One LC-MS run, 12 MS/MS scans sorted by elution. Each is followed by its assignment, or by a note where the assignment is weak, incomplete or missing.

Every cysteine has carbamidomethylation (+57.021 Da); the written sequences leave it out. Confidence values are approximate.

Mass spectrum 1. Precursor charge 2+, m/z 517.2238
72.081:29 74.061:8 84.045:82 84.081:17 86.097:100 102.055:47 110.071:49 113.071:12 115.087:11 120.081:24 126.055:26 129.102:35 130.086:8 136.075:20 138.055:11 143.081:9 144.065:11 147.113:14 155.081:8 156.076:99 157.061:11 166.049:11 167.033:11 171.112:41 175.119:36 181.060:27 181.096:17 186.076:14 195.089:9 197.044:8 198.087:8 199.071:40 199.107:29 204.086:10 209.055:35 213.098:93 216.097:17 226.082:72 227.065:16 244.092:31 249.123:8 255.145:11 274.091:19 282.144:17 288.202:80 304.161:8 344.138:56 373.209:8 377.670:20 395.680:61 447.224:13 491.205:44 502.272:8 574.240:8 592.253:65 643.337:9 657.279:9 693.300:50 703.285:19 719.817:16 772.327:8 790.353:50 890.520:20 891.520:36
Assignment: ENPTTFMGH (99%)
Formula: C44H64N12O15S
Monoisotopic mass: 1032.4335 Da
Precursor mass error: -0.4 ppm
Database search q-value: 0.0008
Cleavage: one end was not made by the enzyme
Peak identities:
156.076 → y1
213.098 → y2
344.138 → y3
491.205 → y4
592.253 → y5
693.300 → y6
790.353 → y7
395.680 → y7++
244.092 → b2
195.089 → y2-H2O
574.240 → y5-H2O
226.082 → b2-H2O
227.065 → b2-NH3
102.055 → a1
216.097 → a2
171.112 → int PT-CO
181.096 → int PT-H2O
199.107 → int PT
249.123 → int TF
447.224 → int PTTF
74.061 → imm T
84.045 → imm E-H2O
110.071 → imm H
120.081 → imm F

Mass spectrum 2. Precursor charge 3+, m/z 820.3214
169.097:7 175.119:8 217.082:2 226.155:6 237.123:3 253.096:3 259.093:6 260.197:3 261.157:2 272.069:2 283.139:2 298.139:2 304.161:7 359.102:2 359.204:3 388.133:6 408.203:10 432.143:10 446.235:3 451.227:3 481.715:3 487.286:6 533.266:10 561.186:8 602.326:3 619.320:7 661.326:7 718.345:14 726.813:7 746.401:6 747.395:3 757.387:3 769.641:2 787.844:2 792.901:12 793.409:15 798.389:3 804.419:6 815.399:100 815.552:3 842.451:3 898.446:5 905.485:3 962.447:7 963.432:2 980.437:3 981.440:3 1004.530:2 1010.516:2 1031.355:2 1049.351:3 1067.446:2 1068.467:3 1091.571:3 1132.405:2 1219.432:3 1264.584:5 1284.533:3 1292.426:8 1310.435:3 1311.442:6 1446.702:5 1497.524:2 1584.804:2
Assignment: ECSEFGHSDTCWM(ox)PGQSSPSR isolated at M+1 (99%)
Formula: C99H144N30O38S3
Monoisotopic mass: 2456.9420 Da
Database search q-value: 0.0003
Peak identities:
175.119 → y1
359.204 → y3
446.235 → y4
533.266 → y5
661.326 → y6
718.345 → y7
815.399 → y8
408.203 → y8++
481.715 → y9++
1049.351 → b9
1310.435 → b11
272.069 → b2-H2O
359.102 → b3-H2O
1031.355 → b9-H2O
1132.405 → b10-H2O
1292.426 → b11-H2O
217.082 → int SE
283.139 → int PGQ
1311.442 → b11 isotope

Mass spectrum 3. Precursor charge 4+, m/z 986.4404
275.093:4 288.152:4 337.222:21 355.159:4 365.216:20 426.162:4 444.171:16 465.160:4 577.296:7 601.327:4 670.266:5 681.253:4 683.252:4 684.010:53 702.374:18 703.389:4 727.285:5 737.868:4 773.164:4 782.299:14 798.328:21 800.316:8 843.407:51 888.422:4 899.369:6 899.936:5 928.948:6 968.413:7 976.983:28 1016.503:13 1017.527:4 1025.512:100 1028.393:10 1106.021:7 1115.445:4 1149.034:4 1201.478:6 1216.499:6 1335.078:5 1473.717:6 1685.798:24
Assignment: QGEEPEGATESTGNQESCPPGIPDTGSASRPDTPGTAQK isolated at M+2 (80%); QGEEPEGATESTGN(deam)QESCPPGIPDTGSASRPDTPGTAQK isolated at M+1 (5%)
Peak identities, assuming the first:
601.327 → y6
702.374 → y7
1473.717 → y15
1685.798 → y17
843.407 → y17++
899.936 → y18++
976.983 → y20++
1025.512 → y21++
684.010 → y21+++
1149.034 → y23++
444.171 → b4
670.266 → b6
727.285 → b7
798.328 → b8
899.369 → b9
1115.445 → b11
1216.499 → b12
1016.503 → y21-H2O++
426.162 → b4-H2O
355.159 → int PEGA
365.216 → int PPGI
577.296 → int PPGIPD

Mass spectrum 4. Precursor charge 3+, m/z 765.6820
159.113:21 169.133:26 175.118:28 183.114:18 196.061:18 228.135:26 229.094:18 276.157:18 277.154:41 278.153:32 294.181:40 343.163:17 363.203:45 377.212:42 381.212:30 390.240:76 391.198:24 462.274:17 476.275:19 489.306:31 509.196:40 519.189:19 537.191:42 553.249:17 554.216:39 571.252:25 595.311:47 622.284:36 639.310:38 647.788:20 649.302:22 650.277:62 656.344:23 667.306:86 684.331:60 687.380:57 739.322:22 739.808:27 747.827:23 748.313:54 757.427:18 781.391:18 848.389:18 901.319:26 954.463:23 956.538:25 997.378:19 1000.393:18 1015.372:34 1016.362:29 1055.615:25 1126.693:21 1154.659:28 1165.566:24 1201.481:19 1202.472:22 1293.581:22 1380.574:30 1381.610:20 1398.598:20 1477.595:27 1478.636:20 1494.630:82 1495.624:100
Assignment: LNDNGGLPPVSVDTEESHDSNP isolated at M+2 (60%)
Peak identities:
228.135 → b2
343.163 → b3
571.252 → b6
684.331 → b7
781.391 → b8
997.378 → y9-H2O
1494.630 → y14-H2O
1495.624 → y14-NH3
747.827 → y14-H2O++
748.313 → y14-NH3++
554.216 → b6-NH3
667.306 → b7-NH3
656.344 → a7
229.094 → int NGG
294.181 → int PPV
381.212 → int PPVS
595.311 → int PPVSVD

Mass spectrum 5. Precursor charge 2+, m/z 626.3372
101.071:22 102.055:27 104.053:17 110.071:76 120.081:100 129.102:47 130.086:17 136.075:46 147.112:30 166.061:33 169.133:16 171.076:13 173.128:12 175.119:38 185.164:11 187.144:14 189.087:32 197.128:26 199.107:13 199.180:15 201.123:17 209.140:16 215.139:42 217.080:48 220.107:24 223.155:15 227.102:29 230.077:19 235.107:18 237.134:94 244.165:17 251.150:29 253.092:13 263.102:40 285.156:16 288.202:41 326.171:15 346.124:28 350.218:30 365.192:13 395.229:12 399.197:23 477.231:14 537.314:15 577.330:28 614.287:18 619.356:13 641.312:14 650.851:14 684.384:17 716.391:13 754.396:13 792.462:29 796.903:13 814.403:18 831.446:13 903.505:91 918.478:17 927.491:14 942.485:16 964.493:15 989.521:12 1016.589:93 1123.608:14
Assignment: SEEIGVQIFTK isolated at M+1 (98%)
Formula: C56H91N13O19
Monoisotopic mass: 1249.6554 Da
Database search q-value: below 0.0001
Peak identities:
147.112 → y1
395.229 → y3
792.462 → y7
217.080 → b2
346.124 → b3
129.102 → y1-H2O
130.086 → y1-NH3
619.356 → y5-NH3
1016.589 → y9-H2O
189.087 → a2
285.156 → int GVQ
101.071 → imm Q
102.055 → imm E
120.081 → imm F

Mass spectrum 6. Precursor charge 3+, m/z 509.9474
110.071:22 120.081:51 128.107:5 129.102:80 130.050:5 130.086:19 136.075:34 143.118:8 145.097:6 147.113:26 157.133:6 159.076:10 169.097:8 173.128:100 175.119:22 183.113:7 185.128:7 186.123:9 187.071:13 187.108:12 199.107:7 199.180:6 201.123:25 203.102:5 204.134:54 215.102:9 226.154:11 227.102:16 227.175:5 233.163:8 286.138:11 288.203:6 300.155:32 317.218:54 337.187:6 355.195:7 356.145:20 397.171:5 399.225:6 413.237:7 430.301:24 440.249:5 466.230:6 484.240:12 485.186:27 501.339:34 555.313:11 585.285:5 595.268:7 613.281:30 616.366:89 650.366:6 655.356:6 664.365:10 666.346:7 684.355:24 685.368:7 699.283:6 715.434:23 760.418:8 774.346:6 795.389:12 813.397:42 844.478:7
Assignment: SLKPEEEVDALLGK (99%)
Formula: C67H114N16O24
Monoisotopic mass: 1526.8192 Da
Precursor mass error: +0.8 ppm
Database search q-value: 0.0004
Cleavage: one end was not made by the enzyme
Peak identities:
147.113 → y1
204.134 → y2
317.218 → y3
430.301 → y4
501.339 → y5
616.366 → y6
715.434 → y7
844.478 → y8
664.365 → y12++
201.123 → b2
555.313 → b5
684.355 → b6
813.397 → b7
129.102 → y1-H2O
130.086 → y1-NH3
186.123 → y2-H2O
187.108 → y2-NH3
655.356 → y12-H2O++
183.113 → b2-H2O
666.346 → b6-H2O
795.389 → b7-H2O
173.128 → a2
157.133 → int AL-CO
159.076 → int DA-CO
185.128 → int AL
187.071 → int DA
199.107 → int PE-CO
199.180 → int LL-CO
215.102 → int VD
226.154 → int KP
227.102 → int PE
227.175 → int LL
286.138 → int VDA
300.155 → int DAL
337.187 → int KPE-H2O
355.195 → int KPE
356.145 → int PEE
399.225 → int VDAL
413.237 → int DALL
484.240 → int KPEE
485.186 → int PEEE
699.283 → int PEEEVD

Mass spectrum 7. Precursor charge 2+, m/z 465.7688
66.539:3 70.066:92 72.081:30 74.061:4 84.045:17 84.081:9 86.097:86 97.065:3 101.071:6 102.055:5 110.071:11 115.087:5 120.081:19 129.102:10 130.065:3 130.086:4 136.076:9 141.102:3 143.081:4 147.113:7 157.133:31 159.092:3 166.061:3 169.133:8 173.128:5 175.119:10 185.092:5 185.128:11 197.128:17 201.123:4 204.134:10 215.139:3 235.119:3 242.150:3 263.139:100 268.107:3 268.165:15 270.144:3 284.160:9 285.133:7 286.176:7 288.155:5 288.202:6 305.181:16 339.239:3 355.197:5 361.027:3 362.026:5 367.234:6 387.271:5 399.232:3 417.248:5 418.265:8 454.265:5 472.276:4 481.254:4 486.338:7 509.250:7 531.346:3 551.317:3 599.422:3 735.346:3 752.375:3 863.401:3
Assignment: AITVSPVPF (95%)
Formula: C45H71N9O12
Monoisotopic mass: 929.5222 Da
Precursor mass error: +0.9 ppm
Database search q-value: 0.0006
Cleavage: one end was not made by the enzyme
Peak identities:
263.139 → y2
185.128 → b2
286.176 → b3
472.276 → b5
268.165 → b3-H2O
367.234 → b4-H2O
454.265 → b5-H2O
551.317 → b6-H2O
157.133 → a2
169.133 → int PV-CO
173.128 → int TV-CO
185.092 → int SP
197.128 → int PV
201.123 → int TV
215.139 → int IT
270.144 → int TVS-H2O
284.160 → int VSP
288.155 → int TVS
70.066 → imm P
72.081 → imm V
74.061 → imm T
86.097 → imm L/I
120.081 → imm F

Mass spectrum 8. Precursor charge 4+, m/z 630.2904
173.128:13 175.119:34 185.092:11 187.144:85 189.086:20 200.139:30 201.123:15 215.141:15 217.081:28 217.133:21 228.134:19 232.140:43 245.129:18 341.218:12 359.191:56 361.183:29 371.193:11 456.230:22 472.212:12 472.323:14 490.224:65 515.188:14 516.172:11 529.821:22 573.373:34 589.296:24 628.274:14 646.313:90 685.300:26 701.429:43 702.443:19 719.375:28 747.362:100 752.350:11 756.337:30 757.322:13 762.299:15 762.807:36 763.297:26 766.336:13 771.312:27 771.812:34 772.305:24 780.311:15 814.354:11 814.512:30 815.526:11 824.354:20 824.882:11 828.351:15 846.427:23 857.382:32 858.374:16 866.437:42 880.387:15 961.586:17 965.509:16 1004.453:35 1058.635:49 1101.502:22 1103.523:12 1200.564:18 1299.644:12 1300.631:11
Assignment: QAADM(ox)ILLDDNFASIVTGVEEGR with a calcium ion in place of two protons (+37.947 Da) (unlocalised) (40%)
Peak identities:
175.119 → y1
232.140 → y2
361.183 → y3
490.224 → y4
589.296 → y5
646.313 → y6
747.362 → y7
846.427 → y8
880.387 → y16++
472.212 → y4-H2O
515.188 → b5-H2O
516.172 → b5-NH3
628.274 → b6-H2O

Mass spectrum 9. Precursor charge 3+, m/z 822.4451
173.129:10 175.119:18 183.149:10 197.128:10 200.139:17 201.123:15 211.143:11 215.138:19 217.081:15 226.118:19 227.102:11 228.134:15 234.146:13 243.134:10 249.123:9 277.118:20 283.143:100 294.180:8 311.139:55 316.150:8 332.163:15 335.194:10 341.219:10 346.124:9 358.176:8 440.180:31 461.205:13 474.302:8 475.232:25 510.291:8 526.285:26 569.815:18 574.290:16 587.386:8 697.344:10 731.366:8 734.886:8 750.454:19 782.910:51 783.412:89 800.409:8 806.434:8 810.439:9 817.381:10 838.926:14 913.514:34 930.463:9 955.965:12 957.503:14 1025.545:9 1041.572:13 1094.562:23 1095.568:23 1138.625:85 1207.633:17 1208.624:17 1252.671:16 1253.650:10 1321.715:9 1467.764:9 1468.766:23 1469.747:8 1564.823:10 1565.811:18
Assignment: IAM(ox)LEPLTVDLNPQYYLLVSR isolated at M+1 (98%)
Formula: C113H182N26O33S
Monoisotopic mass: 2463.3083 Da
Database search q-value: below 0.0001
Peak identities:
175.119 → y1
474.302 → y4
587.386 → y5
750.454 → y6
913.514 → y7
1041.572 → y8
1138.625 → y9
569.815 → y9++
1252.671 → y10
332.163 → b3
574.290 → b5
510.291 → b5-CH4SO
316.150 → int TVD
461.205 → int AM(ox)LE
526.285 → int PLTVD

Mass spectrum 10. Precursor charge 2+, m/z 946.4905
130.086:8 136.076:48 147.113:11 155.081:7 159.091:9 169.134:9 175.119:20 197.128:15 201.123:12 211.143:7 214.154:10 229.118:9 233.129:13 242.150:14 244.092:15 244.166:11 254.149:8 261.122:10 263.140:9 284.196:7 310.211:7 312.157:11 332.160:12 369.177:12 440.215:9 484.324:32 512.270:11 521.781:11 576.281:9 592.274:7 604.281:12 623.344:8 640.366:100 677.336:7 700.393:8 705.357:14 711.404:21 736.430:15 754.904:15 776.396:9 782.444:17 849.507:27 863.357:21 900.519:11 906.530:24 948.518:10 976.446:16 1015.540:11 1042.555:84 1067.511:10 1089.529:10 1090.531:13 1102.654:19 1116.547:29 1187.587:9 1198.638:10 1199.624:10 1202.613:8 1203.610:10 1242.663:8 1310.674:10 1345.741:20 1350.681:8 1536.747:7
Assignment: LGLAGEFLLLGSDGWADR isolated at M+2 (90%)
Formula: C86H132N22O26
Monoisotopic mass: 1888.9683 Da
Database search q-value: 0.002
Peak identities:
175.119 → y1
604.281 → y5
863.357 → y8
976.446 → y9
1089.529 → y10
1202.613 → y11
284.196 → b3
159.091 → imm W
1090.531 → y10 isotope
1203.610 → y11 isotope

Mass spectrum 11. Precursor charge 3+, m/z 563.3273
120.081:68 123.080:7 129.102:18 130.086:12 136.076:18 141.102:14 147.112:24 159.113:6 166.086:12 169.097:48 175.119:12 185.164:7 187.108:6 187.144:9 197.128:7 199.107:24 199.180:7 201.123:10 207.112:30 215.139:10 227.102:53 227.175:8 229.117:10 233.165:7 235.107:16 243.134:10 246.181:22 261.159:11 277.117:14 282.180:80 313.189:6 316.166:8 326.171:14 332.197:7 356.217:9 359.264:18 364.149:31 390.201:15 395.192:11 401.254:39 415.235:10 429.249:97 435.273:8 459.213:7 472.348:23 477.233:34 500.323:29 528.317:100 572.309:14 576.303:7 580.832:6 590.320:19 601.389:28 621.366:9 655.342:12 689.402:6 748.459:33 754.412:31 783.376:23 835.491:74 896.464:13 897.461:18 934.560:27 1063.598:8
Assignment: PALFVPEVSFELLVK (99%)
Formula: C83H130N16O21
Monoisotopic mass: 1686.9596 Da
Precursor mass error: +0.3 ppm
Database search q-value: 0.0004
Peak identities:
147.112 → y1
246.181 → y2
359.264 → y3
472.348 → y4
601.389 → y5
748.459 → y6
835.491 → y7
934.560 → y8
1063.598 → y9
580.832 → y10++
169.097 → b2
282.180 → b3
429.249 → b4
528.317 → b5
754.412 → b7
129.102 → y1-H2O
130.086 → y1-NH3
141.102 → a2
401.254 → a4
500.323 → a5
159.113 → int VS-CO
187.108 → int VS
197.128 → int VP
199.107 → int PE-CO
199.180 → int LL-CO
201.123 → int EV-CO
207.112 → int SF-CO
215.139 → int EL-CO
227.102 → int PE
227.175 → int LL
229.117 → int EV
233.165 → int LF-CO
235.107 → int SF
243.134 → int EL
261.159 → int LF
277.117 → int FE
326.171 → int VPE
332.197 → int ALF
356.217 → int ELL
364.149 → int SFE
390.201 → int FEL
477.233 → int SFEL
120.081 → imm F

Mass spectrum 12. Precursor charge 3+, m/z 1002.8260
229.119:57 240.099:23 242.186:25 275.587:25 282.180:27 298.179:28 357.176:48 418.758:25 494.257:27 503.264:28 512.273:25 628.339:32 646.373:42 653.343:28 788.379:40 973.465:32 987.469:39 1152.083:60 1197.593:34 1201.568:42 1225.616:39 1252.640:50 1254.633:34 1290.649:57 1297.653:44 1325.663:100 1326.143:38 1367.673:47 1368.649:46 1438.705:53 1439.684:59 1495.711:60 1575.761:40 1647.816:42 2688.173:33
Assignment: VEQAEFSELN(deam)LVAHADGTYAVDMQVLR (80%)
Peak identities:
646.373 → y5
1252.640 → y11
1367.673 → y12
1438.705 → y13
1575.761 → y14
788.379 → y14++
1152.083 → y21++
1225.616 → y22++
1325.663 → y24++
229.119 → b2
357.176 → b3

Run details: The sample was sourced from Mus musculus. The study asks how loss of the adaptor protein GRB2 in microglia affects brain development and cerebrospinal fluid homeostasis. Whole brains from control (Grb2 fl/fl) mice and hydrocephalic mice with microglia-specific Grb2 deletion (Cx3cr1-Cre Grb2 fl/fl) were compared by label-free proteomics. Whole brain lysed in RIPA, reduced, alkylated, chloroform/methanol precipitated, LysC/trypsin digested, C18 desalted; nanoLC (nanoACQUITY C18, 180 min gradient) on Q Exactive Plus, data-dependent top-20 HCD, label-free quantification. Proteolysis was carried out with trypsin. MS/MS on Q Exactive Plus, fragmentation by HCD.